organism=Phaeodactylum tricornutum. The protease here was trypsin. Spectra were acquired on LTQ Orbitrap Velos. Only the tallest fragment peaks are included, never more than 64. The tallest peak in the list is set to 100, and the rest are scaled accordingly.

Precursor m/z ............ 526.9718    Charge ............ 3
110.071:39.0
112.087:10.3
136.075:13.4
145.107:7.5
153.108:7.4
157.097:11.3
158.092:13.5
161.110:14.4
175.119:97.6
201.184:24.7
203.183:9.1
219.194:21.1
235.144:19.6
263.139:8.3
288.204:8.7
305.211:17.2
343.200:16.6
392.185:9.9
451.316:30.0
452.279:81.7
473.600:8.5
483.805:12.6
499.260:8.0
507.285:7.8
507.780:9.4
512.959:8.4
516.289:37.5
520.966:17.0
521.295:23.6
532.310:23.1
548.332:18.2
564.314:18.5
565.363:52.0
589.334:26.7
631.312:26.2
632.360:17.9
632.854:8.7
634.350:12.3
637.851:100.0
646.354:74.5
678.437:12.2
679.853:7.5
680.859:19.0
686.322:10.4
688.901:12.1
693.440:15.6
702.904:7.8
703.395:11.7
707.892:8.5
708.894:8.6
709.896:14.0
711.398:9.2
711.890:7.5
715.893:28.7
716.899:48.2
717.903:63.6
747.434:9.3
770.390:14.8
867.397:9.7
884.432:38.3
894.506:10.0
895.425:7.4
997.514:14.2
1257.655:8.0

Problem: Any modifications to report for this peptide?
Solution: Yes. On the peptide: an iTRAQ 8-plex tag on the N-terminus.

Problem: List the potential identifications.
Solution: {"[+304.2054]-FLLNRDNNIR": 0.99}

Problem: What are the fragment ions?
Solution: 637.851 [b8-NH3^2+], 175.119 [y1], 452.279 [b1], 646.354 [b8^2+], 565.363 [b2], 884.432 [y7-NH3], 516.289 [y4], 589.334 [b7^2+], 631.312 [y5], 521.295 [parent-NH3^3+], 532.310 [b6^2+], 564.314 [y9^2+], 305.211 [whole tag], 520.966 [parent-H2O^3+], 770.390 [y6-NH3], 997.514 [y8-NH3], 158.092 [y1-NH3], 678.437 [b3], 112.087 [imm(R-NH3)], 507.780 [y8^2+], 288.204 [y2], 499.260 [y4-NH3], 702.904 [b9^2+]

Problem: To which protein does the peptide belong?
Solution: GAE domain-containing protein (PHATR_13511, B5Y3G8), residues 330 to 339.

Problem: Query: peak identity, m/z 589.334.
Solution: The ion observed at m/z 589.334 is b7^2+. It represents the first 7 residues (FLLNRDN), charge 2+.